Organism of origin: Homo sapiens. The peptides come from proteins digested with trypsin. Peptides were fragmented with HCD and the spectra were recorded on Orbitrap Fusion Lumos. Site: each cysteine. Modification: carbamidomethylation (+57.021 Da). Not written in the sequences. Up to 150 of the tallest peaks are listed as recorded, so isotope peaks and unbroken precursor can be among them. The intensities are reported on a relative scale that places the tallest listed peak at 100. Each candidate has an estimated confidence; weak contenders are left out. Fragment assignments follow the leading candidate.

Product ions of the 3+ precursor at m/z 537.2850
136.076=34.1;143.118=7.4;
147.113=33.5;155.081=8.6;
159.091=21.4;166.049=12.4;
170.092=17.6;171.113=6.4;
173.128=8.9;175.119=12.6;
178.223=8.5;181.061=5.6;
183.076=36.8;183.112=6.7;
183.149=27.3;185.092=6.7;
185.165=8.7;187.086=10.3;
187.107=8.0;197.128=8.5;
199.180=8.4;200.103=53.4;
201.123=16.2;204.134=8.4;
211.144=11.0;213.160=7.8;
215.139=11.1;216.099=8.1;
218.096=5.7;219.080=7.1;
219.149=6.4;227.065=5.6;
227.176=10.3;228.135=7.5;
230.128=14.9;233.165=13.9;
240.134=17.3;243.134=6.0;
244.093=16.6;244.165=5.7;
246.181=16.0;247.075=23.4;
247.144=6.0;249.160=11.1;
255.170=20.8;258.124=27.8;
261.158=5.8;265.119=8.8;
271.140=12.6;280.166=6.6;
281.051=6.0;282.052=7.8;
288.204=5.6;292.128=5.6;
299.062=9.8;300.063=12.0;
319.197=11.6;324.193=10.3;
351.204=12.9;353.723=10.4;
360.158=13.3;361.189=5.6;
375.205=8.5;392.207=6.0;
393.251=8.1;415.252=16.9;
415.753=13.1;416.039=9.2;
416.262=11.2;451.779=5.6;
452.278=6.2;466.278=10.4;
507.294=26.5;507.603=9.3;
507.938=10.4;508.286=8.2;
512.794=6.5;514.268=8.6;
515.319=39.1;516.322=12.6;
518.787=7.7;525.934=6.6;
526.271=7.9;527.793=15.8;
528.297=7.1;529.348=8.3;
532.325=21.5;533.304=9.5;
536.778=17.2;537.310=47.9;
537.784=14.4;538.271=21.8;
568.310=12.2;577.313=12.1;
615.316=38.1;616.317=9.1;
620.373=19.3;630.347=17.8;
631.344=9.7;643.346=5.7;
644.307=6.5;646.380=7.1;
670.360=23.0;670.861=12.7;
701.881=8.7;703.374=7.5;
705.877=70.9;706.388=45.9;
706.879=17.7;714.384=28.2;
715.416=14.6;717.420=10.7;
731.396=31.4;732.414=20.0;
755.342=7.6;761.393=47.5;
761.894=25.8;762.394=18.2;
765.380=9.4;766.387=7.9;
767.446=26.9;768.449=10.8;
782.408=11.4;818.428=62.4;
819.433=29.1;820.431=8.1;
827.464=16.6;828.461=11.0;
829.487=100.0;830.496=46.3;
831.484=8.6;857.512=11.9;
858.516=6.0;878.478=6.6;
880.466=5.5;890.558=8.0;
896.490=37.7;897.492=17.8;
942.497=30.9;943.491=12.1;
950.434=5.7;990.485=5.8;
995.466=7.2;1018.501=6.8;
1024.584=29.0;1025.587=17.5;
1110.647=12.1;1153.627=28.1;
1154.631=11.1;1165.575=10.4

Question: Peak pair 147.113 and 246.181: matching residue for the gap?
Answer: The interval measures 99.068 and matches valine (V), residue mass 99.068.

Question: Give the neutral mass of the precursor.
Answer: 1608.833 Da, obtained as 3 × (m/z − 1.00728).

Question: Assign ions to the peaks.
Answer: 147.113 y1, 159.091 immonium W, 183.076 b2-NH3, 197.128 y3 2+, 200.103 b2, 246.181 y2, 271.140 b3, 361.189 internal NFV, 375.205 internal FIN, 393.251 y3, 507.294 y4, 512.794 y8 2+, 568.310 y9-H2O 2+, 577.313 y9 2+, 620.373 y5, 670.360 y10 2+, 670.861 y10 2+ isotope, 705.877 y11 2+, 761.393 y12-NH3 2+, 761.894 y12-NH3 2+ isotope, 762.394 y12-NH3 2+ 2nd isotope, 767.446 y6, 768.449 y6 isotope, 878.478 y7-H2O, 896.490 y7, 897.492 y7 isotope, 1024.584 y8, 1025.587 y8 isotope, 1153.627 y9, 1154.631 y9 isotope

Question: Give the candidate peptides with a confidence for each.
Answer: AQAWEKEFINFVK
Assignment confidence: 0.99
Competing matches: none close

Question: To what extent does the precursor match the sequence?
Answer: Referenced to the computed m/z of 537.2840, the error is +1.9 ppm.